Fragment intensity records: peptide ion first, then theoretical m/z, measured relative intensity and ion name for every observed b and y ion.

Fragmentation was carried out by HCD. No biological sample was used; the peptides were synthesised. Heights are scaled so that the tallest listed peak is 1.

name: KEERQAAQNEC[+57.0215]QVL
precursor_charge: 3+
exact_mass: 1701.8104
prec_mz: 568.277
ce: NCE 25
mz_array: [132.1019,231.1703,471.2436,528.2651,592.7864,672.8017,723.3437,736.8310,786.3652]
intensity_array: [0.20,0.14,0.03,0.06,0.28,0.23,0.02,1.00,0.43]
ann: ["y1","y2","b8^2","b9^2","b10^2","b11^2","y12^2","b12^2","b13^2"]

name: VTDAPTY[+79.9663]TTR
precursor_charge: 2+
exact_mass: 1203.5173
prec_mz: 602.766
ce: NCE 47
mz_array: [175.1190,201.1234,276.1666,316.1503,377.2143,409.6758,620.2440,721.2916,818.3444,889.3815,1004.4084]
intensity_array: [1.00,0.28,0.32,0.29,0.26,0.32,0.38,0.82,0.90,0.43,0.07]
ann: ["y1","b2","y2","b3","y3","y6^2","y4","y5","y6","y7","y8"]

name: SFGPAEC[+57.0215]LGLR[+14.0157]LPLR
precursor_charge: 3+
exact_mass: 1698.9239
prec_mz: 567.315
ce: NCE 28
mz_array: [175.1190,235.1077,292.1292,385.2558,419.7847,476.3268,556.3420,620.8633,656.3819,704.9083,733.4190,806.9532]
intensity_array: [0.02,0.11,0.05,0.01,0.02,0.02,0.11,0.16,0.27,0.27,1.00,0.01]
ann: ["y1","b2","b3","y3","y7^2","y8^2","y9^2","y10^2","y11^2","y12^2","y13^2","y14^2"]

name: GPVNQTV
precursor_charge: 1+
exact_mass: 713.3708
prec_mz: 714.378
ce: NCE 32
mz_array: [118.0863,155.0815,219.1339,254.1499,347.1925,368.1928,461.2354,496.2514,597.2991,657.3566]
intensity_array: [0.14,0.76,0.14,0.53,0.15,1.00,0.26,0.51,0.28,0.08]
ann: ["y1","b2","y2","b3","y3","b4","y4","b5","b6","y6"]

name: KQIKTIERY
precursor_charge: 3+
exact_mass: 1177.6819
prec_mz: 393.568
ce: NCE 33
mz_array: [182.0812,257.1608,290.6581,338.1823,370.2449,405.2294,461.7715,467.2249,498.3398,525.8007,580.3090,681.3566,809.4516,922.5356]
intensity_array: [0.06,0.05,0.05,0.27,0.16,0.09,0.03,1.00,0.05,0.01,0.92,0.92,0.43,0.01]
ann: ["y1","b2","y4^2","y2","b3","y6^2","y7^2","y3","b4","y8^2","y4","y5","y6","y7"]

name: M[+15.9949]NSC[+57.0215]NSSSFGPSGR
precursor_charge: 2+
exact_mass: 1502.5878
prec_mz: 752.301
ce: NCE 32
mz_array: [175.1190,232.1404,262.0856,319.1725,349.1176,416.2252,473.2467,509.1483,578.2460,620.3151,623.1912,707.3471,710.2233,794.3792,881.4112,995.4541,1155.4847,1242.5167,1356.5597]
intensity_array: [0.07,0.14,0.59,0.06,0.30,0.44,1.00,0.05,0.03,0.48,0.06,0.51,0.05,0.62,0.64,0.60,0.56,0.52,0.06]
ann: ["y1","y2","b2","y3","b3","y4","y5","b4","y11^2","y6","b5","y7","b6","y8","y9","y10","y11","y12","y13"]

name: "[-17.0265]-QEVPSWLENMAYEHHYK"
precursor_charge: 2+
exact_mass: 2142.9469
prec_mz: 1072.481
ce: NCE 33
mz_array: [147.1128,241.0819,310.1761,340.1503,437.2031,447.2350,524.2351,584.2939,710.3144,713.3365,717.8271,810.8668,823.3985,876.3999,902.9092,947.4370,1078.4774,1192.5204,1321.5630,1434.6471,1620.7263,1707.7584]
intensity_array: [0.09,0.09,0.43,1.00,0.23,0.70,0.42,0.77,0.19,0.32,0.08,0.16,0.08,0.42,0.32,0.50,0.28,0.53,0.57,0.60,0.10,0.09]
ann: ["y1","b2","y2","b3","b4","y3","b5","y4","b6","y5","y11^2","y12^2","b7","y6","y14^2","y7","y8","y9","y10","y11","y12","y13"]

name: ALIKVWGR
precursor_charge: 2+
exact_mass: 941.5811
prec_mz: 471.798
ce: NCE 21
mz_array: [185.1284,323.1952,379.7372,418.2197,517.2881,645.3831,758.4672]
intensity_array: [0.40,0.20,1.00,0.40,0.80,0.60,0.40]
ann: ["b2","y5^2","y6^2","y3","y4","y5","y6"]